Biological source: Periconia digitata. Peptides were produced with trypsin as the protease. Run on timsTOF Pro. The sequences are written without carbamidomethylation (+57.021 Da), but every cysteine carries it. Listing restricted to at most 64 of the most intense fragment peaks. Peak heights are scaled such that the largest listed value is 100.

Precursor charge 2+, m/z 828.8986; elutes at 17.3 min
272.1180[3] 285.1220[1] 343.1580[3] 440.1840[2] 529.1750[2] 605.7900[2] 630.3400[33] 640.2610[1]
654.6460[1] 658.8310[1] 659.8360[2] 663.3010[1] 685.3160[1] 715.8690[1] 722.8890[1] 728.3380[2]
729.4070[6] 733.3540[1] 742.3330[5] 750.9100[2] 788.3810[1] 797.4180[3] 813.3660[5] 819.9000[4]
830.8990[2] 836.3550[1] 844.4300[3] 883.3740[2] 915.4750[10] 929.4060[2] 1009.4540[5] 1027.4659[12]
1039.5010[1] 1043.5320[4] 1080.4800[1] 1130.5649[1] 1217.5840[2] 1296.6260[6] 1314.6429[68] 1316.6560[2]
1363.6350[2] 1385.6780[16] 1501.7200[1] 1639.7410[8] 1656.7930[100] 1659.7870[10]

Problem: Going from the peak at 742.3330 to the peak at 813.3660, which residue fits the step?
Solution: Between the peaks lies a gap of 71.0330, matching alanine (A), for which the residue mass is 71.0371.

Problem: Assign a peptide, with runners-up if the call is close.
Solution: GVDAPSSQADVPGTVEK, confident, 99%

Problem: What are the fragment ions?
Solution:
272.1180: b3
343.1580: b4
630.3400: y6
729.4070: y7
742.3330: b8
813.3660: b9
819.9000: p-H2O^2
844.4300: y8
915.4750: y9
1009.4540: b11-H2O
1027.4659: b11
1043.5320: y10
1130.5649: y11
1217.5840: y12
1296.6260: y13-H2O
1314.6429: y13
1363.6350: b15-H2O
1385.6780: y14
1656.7930: p

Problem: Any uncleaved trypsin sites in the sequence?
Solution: There are none.

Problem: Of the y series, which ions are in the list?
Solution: y6, y7, y8, y9, y10, y11, y12, y13 and y14.